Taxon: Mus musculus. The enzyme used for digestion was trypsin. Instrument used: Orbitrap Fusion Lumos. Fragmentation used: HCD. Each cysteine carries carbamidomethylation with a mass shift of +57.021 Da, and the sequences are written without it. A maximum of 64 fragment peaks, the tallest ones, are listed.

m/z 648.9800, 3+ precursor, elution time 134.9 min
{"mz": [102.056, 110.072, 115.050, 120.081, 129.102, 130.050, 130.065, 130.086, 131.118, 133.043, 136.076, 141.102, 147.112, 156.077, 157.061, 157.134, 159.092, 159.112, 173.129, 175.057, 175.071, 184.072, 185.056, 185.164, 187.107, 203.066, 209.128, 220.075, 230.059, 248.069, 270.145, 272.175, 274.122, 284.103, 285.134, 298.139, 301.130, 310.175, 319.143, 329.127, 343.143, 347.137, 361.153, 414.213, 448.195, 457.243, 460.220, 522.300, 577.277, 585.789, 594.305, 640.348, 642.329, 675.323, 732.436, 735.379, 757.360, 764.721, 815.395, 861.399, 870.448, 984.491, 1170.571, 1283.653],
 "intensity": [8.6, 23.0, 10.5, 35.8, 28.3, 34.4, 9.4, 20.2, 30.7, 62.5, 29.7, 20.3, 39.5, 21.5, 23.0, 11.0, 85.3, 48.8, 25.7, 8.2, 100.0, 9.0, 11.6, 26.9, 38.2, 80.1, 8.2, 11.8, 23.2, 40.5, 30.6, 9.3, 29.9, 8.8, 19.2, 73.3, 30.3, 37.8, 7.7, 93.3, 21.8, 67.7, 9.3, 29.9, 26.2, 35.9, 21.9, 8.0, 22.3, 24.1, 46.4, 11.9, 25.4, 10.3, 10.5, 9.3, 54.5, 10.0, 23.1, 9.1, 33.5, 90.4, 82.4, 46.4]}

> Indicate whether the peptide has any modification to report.
None.

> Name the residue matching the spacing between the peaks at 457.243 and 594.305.
The gap is 137.062, which matches histidine (H), residue mass 137.059.

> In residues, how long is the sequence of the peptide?
Number of residues: 15.

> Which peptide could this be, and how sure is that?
{"DSLCSVLWNLYHFYK": "99%"}

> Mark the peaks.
{"y1": 147.112, "y2": 310.175, "y3": 457.243, "y4": 594.305, "y5": 757.360, "y6": 870.448, "y7": 984.491, "y8": 1170.571, "y8^2": 585.789, "y9": 1283.653, "y9^2": 642.329, "y11^2": 735.379, "y12^2": 815.395, "b2": 203.066, "y1-H2O": 129.102, "y1-NH3": 130.086, "y4-NH3": 577.277, "b2-H2O": 185.056, "b3-H2O": 298.139, "a2": 175.071, "int(SV-CO)": 159.112, "int(SV)": 187.107, "int(CS-CO)": 220.075, "int(CS-H2O)": 230.059, "int(CS)": 248.069, "int(LC)": 274.122, "int(HF)": 285.134, "int(WN)": 301.130, "int(CSV-H2O)": 329.127, "int(SLC-H2O)": 343.143, "int(CSV)": 347.137, "int(SLC)": 361.153, "int(LWN)": 414.213, "int(YHF)": 448.195, "int(LCSV)": 460.220, "H immonium": 110.072, "F immonium": 120.081, "C(cam) immonium": 133.043, "Y immonium": 136.076, "W immonium": 159.092}

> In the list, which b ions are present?
b2.

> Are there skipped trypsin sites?
No missed cleavages.